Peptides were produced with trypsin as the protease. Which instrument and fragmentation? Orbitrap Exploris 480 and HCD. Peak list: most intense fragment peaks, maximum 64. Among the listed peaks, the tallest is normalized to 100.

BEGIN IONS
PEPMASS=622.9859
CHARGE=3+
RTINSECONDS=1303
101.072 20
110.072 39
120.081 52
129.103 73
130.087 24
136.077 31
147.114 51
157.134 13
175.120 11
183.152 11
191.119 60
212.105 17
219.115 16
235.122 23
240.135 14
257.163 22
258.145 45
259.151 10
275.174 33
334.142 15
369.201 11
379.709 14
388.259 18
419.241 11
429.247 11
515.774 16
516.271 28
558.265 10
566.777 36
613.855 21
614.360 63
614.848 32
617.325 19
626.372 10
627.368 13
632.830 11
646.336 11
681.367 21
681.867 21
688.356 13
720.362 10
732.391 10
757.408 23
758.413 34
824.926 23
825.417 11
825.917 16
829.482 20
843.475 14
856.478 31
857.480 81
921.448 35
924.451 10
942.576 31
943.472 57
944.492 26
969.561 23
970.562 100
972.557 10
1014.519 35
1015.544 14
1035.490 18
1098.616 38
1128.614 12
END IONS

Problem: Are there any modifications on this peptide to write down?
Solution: No modification to report.

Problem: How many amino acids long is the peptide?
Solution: 18 residues in total.

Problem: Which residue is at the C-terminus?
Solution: Arginine, written R.

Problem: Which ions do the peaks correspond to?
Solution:
m/z 175.120: y1
m/z 369.201: y3
m/z 516.271: y4
m/z 617.325: y5
m/z 688.356: y6
m/z 943.472: y9
m/z 1014.519: y10
m/z 632.830: y12(2+)
m/z 681.367: y13(2+)
m/z 824.926: y16(2+)
m/z 219.115: b2
m/z 334.142: b3
m/z 924.451: b9
m/z 758.413: y15-18(2+)
m/z 191.119: a2
m/z 240.135: internal APA
m/z 419.241: internal PHLA
m/z 110.072: imm. H
m/z 120.081: imm. F
m/z 681.867: y13(2+)+i

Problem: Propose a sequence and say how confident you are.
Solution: AFDATPHLAPASATFHGR
Estimated confidence: secure, 99%
Likely also present: LRELNMVIQK (2+), giving y1 147.114, y2 275.174, y3 388.259, b6 757.408, b7 856.478, b8 969.561